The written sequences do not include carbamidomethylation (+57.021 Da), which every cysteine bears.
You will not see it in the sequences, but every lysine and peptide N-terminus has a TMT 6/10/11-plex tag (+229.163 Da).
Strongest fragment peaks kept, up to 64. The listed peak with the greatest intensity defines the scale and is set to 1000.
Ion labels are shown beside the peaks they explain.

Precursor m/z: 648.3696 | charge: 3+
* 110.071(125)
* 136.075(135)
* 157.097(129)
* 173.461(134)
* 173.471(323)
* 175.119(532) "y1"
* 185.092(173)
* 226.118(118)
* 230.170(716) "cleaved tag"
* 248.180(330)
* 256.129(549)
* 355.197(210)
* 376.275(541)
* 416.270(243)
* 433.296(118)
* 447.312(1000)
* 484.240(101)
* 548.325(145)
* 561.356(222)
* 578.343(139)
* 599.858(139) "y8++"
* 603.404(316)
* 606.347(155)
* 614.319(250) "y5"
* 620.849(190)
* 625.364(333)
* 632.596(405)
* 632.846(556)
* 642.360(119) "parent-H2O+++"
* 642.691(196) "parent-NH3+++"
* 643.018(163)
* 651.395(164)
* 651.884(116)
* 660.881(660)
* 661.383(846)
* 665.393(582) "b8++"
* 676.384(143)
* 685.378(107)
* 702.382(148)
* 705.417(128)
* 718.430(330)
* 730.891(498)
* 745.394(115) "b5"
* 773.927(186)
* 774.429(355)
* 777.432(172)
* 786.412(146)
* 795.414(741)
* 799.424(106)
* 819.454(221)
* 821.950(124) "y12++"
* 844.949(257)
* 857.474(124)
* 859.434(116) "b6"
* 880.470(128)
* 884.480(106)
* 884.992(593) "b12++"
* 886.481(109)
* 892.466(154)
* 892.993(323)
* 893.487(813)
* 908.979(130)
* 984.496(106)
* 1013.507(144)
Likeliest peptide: AESVENIKPQVDR
Confidence in the match: 0.35
Runners-up: something else (prob. 0.65)

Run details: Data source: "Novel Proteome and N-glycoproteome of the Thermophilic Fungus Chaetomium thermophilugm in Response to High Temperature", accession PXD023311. Organism: Thermochaetoides thermophila. Experimental condition: strain: CGMCC 3.17990; material: mycelium; medium: CCM medium; time: 3 days growth; temperature: 30, 50 and 55 °C mixed in one TMT set; fraction: 15. Protease for the digest: trypsin. Which instrument and fragmentation? Q Exactive Plus and HCD.